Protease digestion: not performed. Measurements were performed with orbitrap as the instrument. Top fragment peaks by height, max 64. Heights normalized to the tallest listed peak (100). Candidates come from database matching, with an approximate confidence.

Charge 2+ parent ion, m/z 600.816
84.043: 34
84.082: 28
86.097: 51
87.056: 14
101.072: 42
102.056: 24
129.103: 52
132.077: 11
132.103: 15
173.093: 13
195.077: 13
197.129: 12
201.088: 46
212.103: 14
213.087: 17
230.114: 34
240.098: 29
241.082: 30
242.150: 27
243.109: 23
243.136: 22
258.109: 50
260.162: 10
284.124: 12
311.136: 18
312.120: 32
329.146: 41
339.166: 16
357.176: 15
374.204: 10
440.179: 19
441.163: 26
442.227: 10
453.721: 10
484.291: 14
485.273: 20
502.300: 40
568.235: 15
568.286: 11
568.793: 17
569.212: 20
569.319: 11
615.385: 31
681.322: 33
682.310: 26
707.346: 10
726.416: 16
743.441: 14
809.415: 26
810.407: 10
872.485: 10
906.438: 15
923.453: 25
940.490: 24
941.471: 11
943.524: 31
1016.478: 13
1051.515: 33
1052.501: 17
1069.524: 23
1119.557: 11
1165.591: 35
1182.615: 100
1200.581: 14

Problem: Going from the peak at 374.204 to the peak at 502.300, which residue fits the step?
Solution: Gap of 128.096 observed, consistent with residue mass 128.095 for lysine (K).

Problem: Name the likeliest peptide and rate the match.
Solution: QEAEQLKNQI, 0.99

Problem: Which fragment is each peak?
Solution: 86.097 [immonium L/I]; 258.109 [b2+]; 201.088 [int. EA]; 101.072 [a1+]; 329.146 [b3+]; 502.300 [y4+]; 84.043 [immonium E-H2O]; 230.114 [a2+]; 1051.515 [b9-H2O+]; 681.322 [b6-H2O+]; 312.120 [b3-NH3+]; 615.385 [y5+]; 943.524 [y8+]; 241.082 [b2-NH3+]; 240.098 [b2-H2O+]; 84.082 [immonium K-NH3]; 242.150 [y2-H2O+]; 809.415 [b7-H2O+]; 441.163 [b4-NH3+]; 682.310 [b6-NH3+]; 923.453 [b8-H2O+]; 102.056 [immonium E]; 243.109 [int. NQ]; 1069.524 [b9+]; 243.136 [y2-NH3+]; 485.273 [y4-NH3+]; 440.179 [b4-H2O+]; 311.136 [b3-H2O+]; 1052.501 [b9-NH3+]; 726.416 [y6-NH3+]; 132.103 [y1+]; 357.176 [y3-NH3+]; 568.235 [b5-H2O+]; 743.441 [y6+]; 484.291 [y4-H2O+]; 87.056 [immonium N]; 173.093 [int. EA-CO]; 941.471 [b8+]; 374.204 [y3+]; 872.485 [y7+]; 810.407 [b7-NH3+]; 260.162 [y2+]